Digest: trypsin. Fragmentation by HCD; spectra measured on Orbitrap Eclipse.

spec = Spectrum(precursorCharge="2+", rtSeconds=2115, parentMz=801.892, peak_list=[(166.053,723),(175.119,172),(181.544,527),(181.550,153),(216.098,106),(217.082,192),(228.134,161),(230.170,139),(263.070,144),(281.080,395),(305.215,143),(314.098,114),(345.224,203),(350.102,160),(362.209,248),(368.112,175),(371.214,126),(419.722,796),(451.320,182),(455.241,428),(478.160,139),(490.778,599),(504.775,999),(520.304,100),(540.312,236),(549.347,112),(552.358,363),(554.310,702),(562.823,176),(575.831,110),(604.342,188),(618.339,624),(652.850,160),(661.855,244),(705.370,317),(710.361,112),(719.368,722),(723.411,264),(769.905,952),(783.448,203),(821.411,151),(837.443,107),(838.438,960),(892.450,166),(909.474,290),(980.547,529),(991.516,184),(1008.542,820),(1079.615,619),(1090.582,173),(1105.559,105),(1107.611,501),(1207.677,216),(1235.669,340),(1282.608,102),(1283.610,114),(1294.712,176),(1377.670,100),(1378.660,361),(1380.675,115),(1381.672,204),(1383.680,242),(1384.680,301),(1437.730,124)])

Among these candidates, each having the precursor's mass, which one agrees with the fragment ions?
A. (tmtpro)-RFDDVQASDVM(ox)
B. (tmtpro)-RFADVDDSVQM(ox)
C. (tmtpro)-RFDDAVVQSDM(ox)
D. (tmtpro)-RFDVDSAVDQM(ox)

Candidate C. A count of matched b and y ions gives 5 for A, 5 for B, 16 for C and 4 for D.

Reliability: 99%
Marked peaks:
166.053	y1
216.098	internal QS
217.082	y2-64
228.134	internal VQ
263.070	y2-18
281.080	y2
305.215	intact tag
350.102	y3-18
368.112	y3
455.241	b5(2+)
478.160	y4-18
504.775	b6(2+)
554.310	b7(2+)
618.339	b8(2+)
652.850	b9-18(2+)
661.855	b9(2+)
710.361	b10-18(2+)
719.368	b10(2+)
723.411	b3
821.411	b4-17
838.438	b4
892.450	b5-17
909.474	b5
980.547	a6
991.516	b6-17
1008.542	b6
1079.615	a7
1090.582	b7-17
1107.611	b7
1207.677	a8
1235.669	b8
1437.730	b10